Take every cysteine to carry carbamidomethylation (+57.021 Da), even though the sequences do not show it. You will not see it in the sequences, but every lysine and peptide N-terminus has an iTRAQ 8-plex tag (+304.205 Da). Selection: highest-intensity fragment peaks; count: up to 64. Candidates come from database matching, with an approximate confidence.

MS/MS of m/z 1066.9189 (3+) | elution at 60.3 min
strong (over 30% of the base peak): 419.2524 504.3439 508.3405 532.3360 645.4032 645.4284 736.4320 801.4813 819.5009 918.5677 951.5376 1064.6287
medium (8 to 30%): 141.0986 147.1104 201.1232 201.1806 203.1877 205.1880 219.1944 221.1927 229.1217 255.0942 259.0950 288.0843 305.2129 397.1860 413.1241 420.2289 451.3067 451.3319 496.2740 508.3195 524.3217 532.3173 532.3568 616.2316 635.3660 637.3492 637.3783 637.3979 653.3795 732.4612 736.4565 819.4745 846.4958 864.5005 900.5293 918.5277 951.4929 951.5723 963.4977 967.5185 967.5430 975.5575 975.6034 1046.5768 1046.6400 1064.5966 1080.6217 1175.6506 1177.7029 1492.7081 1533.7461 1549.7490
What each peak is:
- 508.34: y2 +GK
- 637.38: y3 +E
- 736.46: y4 +V
- 864.50: y5 +Q
- 951.54: y6 +S
- 1064.63: y7 +L
- 1177.70: y8 +L
- 419.25: b1 +N
- 532.34: b2 +I
- 645.43: b3 +L
- 732.46: b4 +S
- 819.50: b5 +S
- 918.57: b6 +V
- 1175.65: b9 +GAE
- 1533.75: b13
- 846.50: y5-H2O
- 801.48: b5-H2O
- 900.53: b6-H2O
- 504.34: a2
- 201.12: internal-LS
- 305.21: intact tag
Top hit: NILSSVGAEADDGM[Oxidation]IDLLLSQVEGK, 0.99
Modified residues: oxidation on M14 | Precursor mass error: +12.4 ppm | Explained intensity: 44% | Backbone bonds with an ion: 15 of 24 | From protein: 60S acidic ribosomal protein (Ahy_A01g004004, A0A445EUK7) | Protein's organism: Arachis hypogaea | Precursor neutral mass: 3197.735 Da

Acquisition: Organism of origin: Arachis hypogaea. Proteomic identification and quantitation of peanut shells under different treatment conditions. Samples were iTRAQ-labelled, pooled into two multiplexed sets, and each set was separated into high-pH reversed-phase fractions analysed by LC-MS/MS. The sample: run type: fraction series; material: shell; extract: high-pH reversed-phase peptide fraction; itraq channels: mixed treatment conditions. The peptides result from digestion with trypsin. MS instrument: TripleTOF 5600.